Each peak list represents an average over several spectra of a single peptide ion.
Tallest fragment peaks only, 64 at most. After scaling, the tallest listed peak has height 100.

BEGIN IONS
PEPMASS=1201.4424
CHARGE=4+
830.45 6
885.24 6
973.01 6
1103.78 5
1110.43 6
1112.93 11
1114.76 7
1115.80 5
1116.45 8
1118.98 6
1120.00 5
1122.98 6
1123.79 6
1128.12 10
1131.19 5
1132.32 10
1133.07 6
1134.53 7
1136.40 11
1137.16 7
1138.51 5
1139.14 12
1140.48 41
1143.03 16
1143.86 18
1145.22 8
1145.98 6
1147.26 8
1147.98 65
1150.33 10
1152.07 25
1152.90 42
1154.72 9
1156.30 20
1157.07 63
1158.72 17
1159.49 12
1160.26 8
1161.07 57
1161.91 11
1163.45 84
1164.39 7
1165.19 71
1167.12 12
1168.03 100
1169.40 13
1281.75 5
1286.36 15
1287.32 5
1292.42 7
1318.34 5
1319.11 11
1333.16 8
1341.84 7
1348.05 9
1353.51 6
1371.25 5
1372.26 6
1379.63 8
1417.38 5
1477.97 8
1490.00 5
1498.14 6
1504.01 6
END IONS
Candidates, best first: not identified

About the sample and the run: The sample analysed here came from Plasmodium falciparum. Fragmentation by CID. Fragment m/z values are accurate only to about 0.5.